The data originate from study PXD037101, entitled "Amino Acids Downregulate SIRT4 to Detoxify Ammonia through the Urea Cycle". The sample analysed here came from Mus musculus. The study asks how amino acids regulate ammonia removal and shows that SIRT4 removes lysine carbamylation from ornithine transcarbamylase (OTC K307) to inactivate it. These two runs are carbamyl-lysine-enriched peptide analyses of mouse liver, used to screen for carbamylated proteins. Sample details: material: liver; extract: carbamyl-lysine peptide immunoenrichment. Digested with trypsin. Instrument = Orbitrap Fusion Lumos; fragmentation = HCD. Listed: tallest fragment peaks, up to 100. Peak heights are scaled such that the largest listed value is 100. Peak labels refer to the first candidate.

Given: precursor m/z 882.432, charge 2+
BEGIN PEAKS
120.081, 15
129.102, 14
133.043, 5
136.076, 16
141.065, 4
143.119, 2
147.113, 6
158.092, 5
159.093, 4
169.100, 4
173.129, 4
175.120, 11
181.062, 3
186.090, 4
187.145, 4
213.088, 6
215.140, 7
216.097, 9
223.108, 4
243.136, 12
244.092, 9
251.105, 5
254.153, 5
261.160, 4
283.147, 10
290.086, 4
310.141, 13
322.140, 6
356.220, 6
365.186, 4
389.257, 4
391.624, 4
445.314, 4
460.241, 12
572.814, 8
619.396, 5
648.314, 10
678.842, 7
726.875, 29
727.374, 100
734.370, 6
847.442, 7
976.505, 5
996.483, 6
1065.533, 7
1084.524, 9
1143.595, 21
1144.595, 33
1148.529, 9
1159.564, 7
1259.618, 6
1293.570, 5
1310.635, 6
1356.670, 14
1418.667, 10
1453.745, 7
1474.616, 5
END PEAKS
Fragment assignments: 175.12 is y_1, 389.26 is y_3, 734.37 is y_6, 847.44 is y_7, 976.51 is y_8, 1144.60 is y_10, 1259.62 is y_11, 1356.67 is y_12, 678.84 is y_12++, 1453.75 is y_13, 727.37 is y_13++, 158.09 is y_1-NH3, 283.15 is a_2, 169.10 is int PA, 187.15 is int LT-CO, 213.09 is int PD, 215.14 is int LT, 243.14 is int Q[+0.9840]L, 310.14 is int PPD, 120.08 is imm. F, 136.08 is imm. Y
Candidate: FYPPDPAQ[+0.9840]LTEDITR 95%
Modifications: deamidation on Q8
Chemical formula: C80H118N18O27
Calculated mass: 1762.8414 Da
Share of listed intensity explained: 53%
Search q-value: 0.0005
Neutral mass: 1762.849 Da
Residues whose order the peaks leave open: F1-Y2, P6-A7, T10-D12, I13-T14